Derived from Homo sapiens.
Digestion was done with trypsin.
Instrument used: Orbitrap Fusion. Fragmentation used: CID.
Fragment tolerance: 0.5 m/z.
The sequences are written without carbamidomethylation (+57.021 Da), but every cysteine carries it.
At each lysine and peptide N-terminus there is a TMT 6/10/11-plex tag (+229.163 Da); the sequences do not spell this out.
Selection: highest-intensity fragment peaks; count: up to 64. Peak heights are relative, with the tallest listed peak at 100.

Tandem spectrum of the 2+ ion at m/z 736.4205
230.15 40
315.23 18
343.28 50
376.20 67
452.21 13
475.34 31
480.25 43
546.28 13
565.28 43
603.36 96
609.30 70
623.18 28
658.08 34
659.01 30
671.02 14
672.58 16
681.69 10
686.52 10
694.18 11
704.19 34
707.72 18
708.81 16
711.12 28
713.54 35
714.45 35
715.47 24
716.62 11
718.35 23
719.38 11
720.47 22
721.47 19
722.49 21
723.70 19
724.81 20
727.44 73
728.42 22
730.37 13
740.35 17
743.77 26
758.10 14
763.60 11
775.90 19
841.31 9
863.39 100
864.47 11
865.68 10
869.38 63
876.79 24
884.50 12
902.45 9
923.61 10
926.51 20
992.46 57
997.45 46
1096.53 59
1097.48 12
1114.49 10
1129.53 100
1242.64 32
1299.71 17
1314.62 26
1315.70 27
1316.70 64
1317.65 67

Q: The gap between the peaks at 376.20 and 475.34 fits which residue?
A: The gap equals 99.14 and corresponds to valine (V), which has a residue mass of 99.07.

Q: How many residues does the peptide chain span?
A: Residues: 9.

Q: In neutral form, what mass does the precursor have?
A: 1470.826 Da, which is the difference m/z − 1.00728 multiplied by 2.

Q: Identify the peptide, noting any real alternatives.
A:
  LHEMEGAVK - firm, 99%

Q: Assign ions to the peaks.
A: a(1) 315.23; b(1) 343.28; y(1) 376.20; a(2) 452.21; y(2) 475.34; b(2) 480.25; y(3) 546.28; y(8)^2+ 565.28; y(4) 603.36; b(3) 609.30; prec-18^2+ 727.44; b(4) 740.35; y(6) 863.39; y(6) isotope 864.47; b(5) 869.38; b(6) 926.51; y(7) 992.46; b(7) 997.45; b(8) 1096.53; b(8) isotope 1097.48; y(8) 1129.53